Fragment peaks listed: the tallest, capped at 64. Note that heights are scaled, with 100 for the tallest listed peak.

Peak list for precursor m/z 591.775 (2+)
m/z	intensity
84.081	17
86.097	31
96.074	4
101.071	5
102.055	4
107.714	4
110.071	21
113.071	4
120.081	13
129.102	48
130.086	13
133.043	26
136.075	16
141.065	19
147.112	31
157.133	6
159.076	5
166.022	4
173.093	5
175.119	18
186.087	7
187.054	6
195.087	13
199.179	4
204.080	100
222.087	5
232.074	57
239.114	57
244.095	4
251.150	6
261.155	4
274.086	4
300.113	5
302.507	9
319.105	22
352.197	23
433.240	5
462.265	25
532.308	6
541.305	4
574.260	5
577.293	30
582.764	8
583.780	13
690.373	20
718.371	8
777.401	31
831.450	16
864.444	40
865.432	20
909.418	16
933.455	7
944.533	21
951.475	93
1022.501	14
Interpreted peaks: [(175.119, "y1+"), (462.265, "y4+"), (577.293, "y5+"), (690.373, "y6+"), (777.401, "y7+"), (864.444, "y8+"), (951.475, "y9+"), (1022.501, "y10+"), (232.074, "b2+"), (319.105, "b3+"), (933.455, "y9-H2O+"), (133.043, "a1+"), (204.080, "a2+"), (582.764, "precursor-H2O++"), (141.065, "AS-H2O internal"), (159.076, "AS internal"), (86.097, "imm L/I")]
Hits:
1) C[Carbamidomethyl]ASSSLDSSLR: 0.99
Formula: C45H79N15O20S
Cleavages seen: 8 of 10
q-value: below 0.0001
Species: Nasonia vitripennis
Neutral mass: 1181.535 Da
Stretches of unproven order: S8-L10

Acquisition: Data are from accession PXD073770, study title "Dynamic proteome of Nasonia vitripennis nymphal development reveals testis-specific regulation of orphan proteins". Biological source: Nasonia vitripennis. The digesting enzyme was trypsin. The measurements were made on Q Exactive HF.